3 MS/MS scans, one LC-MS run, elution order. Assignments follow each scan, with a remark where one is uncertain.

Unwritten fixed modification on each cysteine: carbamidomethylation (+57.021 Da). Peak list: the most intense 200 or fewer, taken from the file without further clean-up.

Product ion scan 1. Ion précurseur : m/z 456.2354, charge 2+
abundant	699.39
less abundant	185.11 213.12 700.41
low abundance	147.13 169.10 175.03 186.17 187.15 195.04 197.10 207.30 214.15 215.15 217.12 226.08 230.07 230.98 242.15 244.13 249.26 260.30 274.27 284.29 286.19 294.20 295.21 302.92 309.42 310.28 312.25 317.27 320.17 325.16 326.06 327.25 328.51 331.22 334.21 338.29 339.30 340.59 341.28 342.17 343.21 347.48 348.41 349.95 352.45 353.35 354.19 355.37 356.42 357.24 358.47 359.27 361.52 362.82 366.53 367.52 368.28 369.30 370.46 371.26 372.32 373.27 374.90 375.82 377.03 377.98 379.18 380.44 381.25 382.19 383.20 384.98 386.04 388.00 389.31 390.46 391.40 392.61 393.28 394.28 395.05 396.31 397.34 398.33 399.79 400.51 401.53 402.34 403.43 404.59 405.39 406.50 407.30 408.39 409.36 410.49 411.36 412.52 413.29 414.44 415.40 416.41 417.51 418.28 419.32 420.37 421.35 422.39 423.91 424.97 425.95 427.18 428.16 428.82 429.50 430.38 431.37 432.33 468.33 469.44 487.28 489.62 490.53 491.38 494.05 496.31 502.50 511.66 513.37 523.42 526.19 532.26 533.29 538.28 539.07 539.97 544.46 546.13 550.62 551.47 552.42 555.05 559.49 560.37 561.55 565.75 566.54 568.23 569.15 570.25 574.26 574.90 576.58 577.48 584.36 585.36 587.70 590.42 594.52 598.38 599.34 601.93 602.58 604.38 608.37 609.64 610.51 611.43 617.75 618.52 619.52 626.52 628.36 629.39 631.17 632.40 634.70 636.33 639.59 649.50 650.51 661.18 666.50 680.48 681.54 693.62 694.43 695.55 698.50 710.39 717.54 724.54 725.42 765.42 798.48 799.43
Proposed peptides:
#1 IVACASYK, strong
Mods: only the fixed ones
Identified fragments: y2 +YK = 310.28 | y3 +S = 397.34 | y5 +CA = 628.36 | y6 +A = 699.39 | y7 +V = 798.48 | b2 +IV = 213.12 | a2 = 185.11 | y5 M+1 = 629.39 | y6 M+1 = 700.41 | y7 M+1 = 799.43

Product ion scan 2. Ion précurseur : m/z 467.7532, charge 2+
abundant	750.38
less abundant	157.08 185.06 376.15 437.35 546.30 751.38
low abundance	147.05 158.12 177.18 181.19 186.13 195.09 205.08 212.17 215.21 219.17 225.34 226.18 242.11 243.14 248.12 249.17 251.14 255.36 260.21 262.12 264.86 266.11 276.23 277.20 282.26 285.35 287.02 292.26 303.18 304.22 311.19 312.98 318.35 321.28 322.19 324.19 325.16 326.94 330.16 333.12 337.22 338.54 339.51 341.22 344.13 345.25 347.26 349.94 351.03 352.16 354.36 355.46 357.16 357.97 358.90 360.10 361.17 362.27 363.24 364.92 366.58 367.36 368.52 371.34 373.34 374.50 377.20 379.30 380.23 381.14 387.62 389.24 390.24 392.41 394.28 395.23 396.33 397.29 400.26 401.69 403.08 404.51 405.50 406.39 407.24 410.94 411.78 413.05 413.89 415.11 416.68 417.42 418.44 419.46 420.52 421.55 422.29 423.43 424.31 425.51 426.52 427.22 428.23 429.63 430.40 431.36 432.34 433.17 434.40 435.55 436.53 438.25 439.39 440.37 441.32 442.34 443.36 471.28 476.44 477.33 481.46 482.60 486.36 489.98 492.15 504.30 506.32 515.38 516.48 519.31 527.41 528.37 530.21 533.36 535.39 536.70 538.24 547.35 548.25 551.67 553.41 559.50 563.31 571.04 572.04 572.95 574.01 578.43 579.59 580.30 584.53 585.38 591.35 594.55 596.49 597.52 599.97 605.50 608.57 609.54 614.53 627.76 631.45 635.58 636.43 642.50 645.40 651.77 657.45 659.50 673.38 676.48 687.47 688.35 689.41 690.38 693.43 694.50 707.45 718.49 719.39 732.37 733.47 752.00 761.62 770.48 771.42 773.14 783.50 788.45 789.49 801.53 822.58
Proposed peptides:
#1 AIGM[Oxidation]ANLTK, moderate
Identified fragments: y3 +LTK = 361.17 | y5 +AN = 546.30 | y6 +M[Oxidation] = 693.43 | y7 +G = 750.38 | y7++ = 376.15 | b2 +AI = 185.06 | b3 +G = 242.11 | b4 +M[Oxidation] = 389.24 | y7-H2O = 732.37 | a2 = 157.08 | y3 M+1 = 362.27 | b4 M+1 = 390.24 | y5 M+1 = 547.35 | y6 M+1 = 694.50 | y7-H2O M+1 = 733.47 | y7 M+1 = 751.38

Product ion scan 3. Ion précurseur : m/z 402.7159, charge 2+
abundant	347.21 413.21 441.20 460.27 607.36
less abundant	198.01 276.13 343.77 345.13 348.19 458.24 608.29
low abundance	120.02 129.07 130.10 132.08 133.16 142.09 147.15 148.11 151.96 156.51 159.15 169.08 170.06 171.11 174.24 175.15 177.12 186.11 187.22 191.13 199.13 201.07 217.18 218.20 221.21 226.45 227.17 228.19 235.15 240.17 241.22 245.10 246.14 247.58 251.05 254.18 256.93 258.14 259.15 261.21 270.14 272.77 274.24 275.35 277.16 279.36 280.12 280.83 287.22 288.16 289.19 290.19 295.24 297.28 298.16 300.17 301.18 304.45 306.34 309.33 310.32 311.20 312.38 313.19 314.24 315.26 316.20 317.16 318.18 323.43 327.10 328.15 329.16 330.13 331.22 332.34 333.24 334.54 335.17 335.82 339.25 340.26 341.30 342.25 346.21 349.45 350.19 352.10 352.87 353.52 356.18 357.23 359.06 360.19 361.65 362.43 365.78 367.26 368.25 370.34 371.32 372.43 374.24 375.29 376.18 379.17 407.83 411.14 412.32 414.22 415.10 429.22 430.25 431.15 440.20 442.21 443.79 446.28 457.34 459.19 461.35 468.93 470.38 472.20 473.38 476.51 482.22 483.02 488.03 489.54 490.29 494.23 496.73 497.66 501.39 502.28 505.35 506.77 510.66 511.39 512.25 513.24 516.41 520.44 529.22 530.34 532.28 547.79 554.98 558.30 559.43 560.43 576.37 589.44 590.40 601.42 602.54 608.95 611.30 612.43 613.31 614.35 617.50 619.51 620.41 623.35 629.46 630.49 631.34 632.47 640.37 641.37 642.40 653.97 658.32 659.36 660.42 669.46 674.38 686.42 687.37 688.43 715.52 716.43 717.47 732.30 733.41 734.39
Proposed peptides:
#1 NTQDAKK, strong
Mods: none
Identified fragments: y1 +K = 147.15 | y5 = 589.44 | b6 = 658.32 | y1-H2O = 129.07 | y1-NH3 = 130.10 | y2-NH3 = 258.14 | y3-NH3 = 329.16 | b2-H2O = 198.01 | b3-NH3 = 327.10 | b4-H2O = 441.20 | b5-H2O = 512.25 | b6-NH3 = 641.37 | y5 M+1 = 590.40 | b6-NH3 M+1 = 642.40 | b6 M+1 = 659.36

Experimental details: Digestion was done with trypsin. Spectra from LTQ Orbitrap Velos, fragmentation method CID. Fragment masses are of low resolution, good to about 0.5 m/z.